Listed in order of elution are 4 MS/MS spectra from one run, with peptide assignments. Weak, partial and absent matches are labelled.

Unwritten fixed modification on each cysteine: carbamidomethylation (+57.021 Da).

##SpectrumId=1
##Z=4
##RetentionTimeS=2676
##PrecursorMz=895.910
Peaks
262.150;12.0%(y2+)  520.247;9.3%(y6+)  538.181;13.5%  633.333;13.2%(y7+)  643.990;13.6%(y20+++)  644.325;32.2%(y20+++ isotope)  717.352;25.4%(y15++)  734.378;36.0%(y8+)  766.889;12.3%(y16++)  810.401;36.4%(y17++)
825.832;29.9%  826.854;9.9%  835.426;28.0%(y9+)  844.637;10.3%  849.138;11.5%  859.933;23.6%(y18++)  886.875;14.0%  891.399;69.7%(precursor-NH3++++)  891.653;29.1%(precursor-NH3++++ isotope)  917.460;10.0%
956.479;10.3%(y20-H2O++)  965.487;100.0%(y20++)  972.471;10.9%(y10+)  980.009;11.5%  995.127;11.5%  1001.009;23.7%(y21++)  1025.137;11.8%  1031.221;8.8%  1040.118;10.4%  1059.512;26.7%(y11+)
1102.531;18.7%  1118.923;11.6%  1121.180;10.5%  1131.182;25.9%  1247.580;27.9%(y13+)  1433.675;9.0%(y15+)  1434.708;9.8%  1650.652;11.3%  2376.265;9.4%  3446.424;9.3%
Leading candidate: TLLEGEESRMSGECAPNVSVSVSTSHTTISGGGSR as its M+1 isotope
Estimated probability: 90%
Molecular formula: C143H239N45O58S2
Precursor neutral mass: 3579.611 Da (M+1 peak)

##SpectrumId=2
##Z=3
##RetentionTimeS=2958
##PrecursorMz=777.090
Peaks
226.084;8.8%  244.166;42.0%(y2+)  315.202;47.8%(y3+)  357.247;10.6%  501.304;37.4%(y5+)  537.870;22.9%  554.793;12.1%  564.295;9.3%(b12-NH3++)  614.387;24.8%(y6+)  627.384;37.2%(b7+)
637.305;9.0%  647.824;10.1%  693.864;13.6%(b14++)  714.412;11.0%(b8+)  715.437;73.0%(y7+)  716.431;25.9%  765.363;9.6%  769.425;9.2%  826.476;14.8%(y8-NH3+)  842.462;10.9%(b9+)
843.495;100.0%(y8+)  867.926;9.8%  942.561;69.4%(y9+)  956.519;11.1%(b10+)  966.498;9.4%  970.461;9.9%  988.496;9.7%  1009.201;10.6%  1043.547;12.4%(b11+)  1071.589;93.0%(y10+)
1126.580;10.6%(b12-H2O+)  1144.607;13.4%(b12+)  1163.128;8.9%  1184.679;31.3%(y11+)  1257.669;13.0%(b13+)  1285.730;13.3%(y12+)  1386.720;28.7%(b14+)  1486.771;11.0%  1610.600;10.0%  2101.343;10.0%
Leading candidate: VKGTAGLSQNSTLEVQTLSVAPK as its M+1 isotope
Estimated probability: 90%
Molecular formula: C100H174N28O35
Precursor neutral mass: 2328.248 Da (M+1 peak)

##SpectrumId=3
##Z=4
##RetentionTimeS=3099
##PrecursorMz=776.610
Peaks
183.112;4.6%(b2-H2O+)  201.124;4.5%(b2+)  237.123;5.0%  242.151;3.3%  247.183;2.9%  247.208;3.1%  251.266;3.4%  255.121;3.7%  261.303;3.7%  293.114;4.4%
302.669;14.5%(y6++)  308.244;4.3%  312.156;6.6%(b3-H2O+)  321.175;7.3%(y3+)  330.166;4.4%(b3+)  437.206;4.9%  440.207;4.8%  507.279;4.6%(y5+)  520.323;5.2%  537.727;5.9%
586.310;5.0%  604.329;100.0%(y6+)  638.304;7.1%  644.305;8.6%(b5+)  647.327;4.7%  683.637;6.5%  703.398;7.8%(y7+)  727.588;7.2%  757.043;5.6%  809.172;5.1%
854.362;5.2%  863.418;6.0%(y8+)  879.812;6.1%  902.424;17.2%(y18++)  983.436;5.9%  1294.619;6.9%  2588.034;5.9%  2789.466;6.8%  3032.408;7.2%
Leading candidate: VTEWQQTYTYDSGIHSGAN[+0.9840]TCVPSVSSK
Estimated probability: 45%
Competing matches: VTEWQQTYTYDSGIHSGANTCVPSVSSK as its M+1 isotope (confidence 35%); VTEWQQ[+0.9840]TYTYDSGIHSGANTCVPSVSSK (confidence 5%)
Precursor neutral mass: 3102.411 Da

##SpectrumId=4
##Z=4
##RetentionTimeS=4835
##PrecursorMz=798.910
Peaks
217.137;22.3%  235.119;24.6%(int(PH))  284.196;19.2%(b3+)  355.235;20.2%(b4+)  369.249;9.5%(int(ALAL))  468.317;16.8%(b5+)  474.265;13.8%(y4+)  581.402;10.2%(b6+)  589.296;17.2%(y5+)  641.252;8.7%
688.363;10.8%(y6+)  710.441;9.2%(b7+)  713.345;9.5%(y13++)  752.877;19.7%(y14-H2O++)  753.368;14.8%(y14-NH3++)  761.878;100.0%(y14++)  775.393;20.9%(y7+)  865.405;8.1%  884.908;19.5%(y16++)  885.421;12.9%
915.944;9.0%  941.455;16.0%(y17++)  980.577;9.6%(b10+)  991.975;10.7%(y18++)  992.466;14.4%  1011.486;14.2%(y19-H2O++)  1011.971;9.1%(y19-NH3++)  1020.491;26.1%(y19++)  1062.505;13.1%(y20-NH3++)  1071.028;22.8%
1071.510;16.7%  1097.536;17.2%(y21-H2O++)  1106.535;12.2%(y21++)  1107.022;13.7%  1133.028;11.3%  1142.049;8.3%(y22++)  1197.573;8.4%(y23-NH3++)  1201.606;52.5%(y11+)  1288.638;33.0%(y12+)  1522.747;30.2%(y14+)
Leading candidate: VALALLEAQAATGTIMDPHSPESLSVDEAVR as its M+1 isotope
Estimated probability: 85%
Competing matches: none of these (confidence 15%)
Molecular formula: C137H227N37O48S
Precursor neutral mass: 3191.611 Da (M+1 peak)

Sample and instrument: The sample was prepared from Homo sapiens. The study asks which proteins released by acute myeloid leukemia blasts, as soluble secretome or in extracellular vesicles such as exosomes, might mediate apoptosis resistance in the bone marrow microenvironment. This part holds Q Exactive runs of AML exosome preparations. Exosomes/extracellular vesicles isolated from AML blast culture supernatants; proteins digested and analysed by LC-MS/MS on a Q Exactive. Sample conditions: material: exosomes (extracellular vesicles) from AML blasts; clinical group: acute myeloid leukemia; method: LC-MS/MS, Q Exactive. Protease used: trypsin. Fragmentation: HCD.